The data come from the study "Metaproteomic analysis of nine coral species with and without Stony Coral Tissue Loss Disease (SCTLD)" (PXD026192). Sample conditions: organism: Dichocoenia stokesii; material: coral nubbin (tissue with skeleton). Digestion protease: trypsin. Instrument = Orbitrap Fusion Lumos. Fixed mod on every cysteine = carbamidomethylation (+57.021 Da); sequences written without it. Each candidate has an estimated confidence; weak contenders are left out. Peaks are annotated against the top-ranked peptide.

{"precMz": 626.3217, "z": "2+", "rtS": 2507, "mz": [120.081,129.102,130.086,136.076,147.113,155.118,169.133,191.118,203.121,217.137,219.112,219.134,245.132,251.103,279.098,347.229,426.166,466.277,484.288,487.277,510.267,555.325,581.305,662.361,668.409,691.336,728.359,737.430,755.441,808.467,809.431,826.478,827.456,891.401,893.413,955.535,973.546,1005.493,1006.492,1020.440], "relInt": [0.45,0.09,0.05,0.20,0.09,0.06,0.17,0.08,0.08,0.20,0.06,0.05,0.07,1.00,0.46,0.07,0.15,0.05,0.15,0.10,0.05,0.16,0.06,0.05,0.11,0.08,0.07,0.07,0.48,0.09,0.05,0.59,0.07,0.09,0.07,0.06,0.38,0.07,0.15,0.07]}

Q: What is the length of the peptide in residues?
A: 11 residues.

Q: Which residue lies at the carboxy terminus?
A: Lysine (K)

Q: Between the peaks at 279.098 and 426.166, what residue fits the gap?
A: Spacing 147.068 -> phenylalanine (F), residue mass 147.068.

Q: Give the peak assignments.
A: 147.113 y1, 347.229 y3, 484.288 y4, 555.325 y5, 668.409 y6, 755.441 y7, 826.478 y8, 973.546 y9, 487.277 y9^2+, 279.098 b2, 426.166 b3, 129.102 y1-H2O, 130.086 y1-NH3, 466.277 y4-H2O, 737.430 y7-H2O, 808.467 y8-H2O, 955.535 y9-H2O, 251.103 a2, 191.118 FA-CO internal, 219.112 FA internal, 120.081 F immonium, 136.076 Y immonium

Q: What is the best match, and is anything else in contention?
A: DYFASLAHTVK 0.99

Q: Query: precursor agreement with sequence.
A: theoretical_mz=626.3220; error=-0.6 ppm.

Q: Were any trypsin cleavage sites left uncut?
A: No missed cleavages.

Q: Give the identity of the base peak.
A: At m/z 251.103: a2, corresponding to the first 2 residues (DY), charge 1+, minus CO.